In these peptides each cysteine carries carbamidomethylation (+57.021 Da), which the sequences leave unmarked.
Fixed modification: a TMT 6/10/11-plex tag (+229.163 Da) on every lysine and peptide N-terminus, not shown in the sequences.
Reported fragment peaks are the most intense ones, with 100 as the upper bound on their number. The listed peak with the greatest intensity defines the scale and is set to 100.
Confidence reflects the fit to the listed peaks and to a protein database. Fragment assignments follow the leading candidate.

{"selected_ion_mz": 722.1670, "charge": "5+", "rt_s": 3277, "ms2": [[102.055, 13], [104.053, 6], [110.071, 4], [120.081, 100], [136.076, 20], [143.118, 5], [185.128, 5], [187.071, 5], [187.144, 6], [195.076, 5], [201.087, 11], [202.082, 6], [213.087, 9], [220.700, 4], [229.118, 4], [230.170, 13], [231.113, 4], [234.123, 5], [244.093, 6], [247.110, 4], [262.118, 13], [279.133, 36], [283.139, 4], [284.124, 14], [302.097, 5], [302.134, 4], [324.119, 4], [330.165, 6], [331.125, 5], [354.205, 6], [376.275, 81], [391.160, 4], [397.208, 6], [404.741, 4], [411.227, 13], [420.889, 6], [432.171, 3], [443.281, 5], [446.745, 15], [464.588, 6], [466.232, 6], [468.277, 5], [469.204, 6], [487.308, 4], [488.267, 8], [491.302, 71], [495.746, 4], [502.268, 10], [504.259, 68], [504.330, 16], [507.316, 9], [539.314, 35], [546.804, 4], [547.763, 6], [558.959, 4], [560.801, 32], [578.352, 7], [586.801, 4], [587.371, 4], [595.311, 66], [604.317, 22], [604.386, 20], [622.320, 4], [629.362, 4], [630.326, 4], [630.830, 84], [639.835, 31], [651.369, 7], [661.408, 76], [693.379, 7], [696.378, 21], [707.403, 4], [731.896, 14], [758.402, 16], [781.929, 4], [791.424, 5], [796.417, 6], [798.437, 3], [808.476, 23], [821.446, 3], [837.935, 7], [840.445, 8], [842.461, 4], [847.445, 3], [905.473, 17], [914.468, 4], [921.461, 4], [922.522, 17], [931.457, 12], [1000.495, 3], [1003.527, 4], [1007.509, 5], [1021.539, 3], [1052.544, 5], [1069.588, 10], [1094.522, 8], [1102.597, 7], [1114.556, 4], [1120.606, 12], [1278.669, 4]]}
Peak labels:
- 376.275: y1
- 491.302: y2
- 604.386: y3
- 661.408: y4
- 808.476: y5
- 404.741: y5++
- 922.522: y6
- 1069.588: y7
- 468.277: b2
- 539.314: b3
- 707.403: b5
- 354.205: b5++
- 821.446: b6
- 411.227: b6++
- 446.745: b7++
- 1007.509: b8
- 504.259: b8++
- 560.801: b9++
- 604.317: b10++
- 1278.669: b11
- 639.835: b11++
- 696.378: b12++
- 731.896: b13++
- 796.417: b14++
- 495.746: b8-NH3++
- 595.311: b10-H2O++
- 630.830: b11-H2O++
- 837.935: b15-H2O++
- 185.128: AI internal
- 187.071: AD internal
- 201.087: AE internal
- 202.082: SN internal
- 229.118: DL internal
- 234.123: FN-CO internal
- 244.093: NE internal
- 262.118: FN internal
- 283.139: PAN internal
- 284.124: AET-H2O internal
- 302.097: DGE internal
- 302.134: AET internal
- 330.165: TLD internal
- 331.125: SNE internal
- 391.160: NEF internal
- 432.171: ETSN internal
- 469.204: PANAD internal
- 102.055: imm. E
- 110.071: imm. H
- 120.081: imm. F
- 230.170: cleaved tag
Plausible peptides:
* HTAPANADLSAIAETLDGETSNEFNFGLDK - 0.99
Mods: only the fixed ones; Formula: C151[13C]8H246N38[15N]2O55; Precursor error: +2.6 ppm; Bond coverage: 19 of 29; Source protein: CoB--CoM heterodisulfide reductase iron-sulfur subunit A family protein (DQK91_00235, A0A6P1ZKR0); Position in protein: 99-128

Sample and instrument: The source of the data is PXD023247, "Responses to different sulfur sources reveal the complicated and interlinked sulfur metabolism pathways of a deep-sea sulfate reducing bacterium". Species: Oceanidesulfovibrio marinus. Sample details: run type: fraction series; strain: CS1; material: cells. The peptides come from proteins digested with trypsin. MS instrument: Q Exactive Plus | fragmentation: HCD.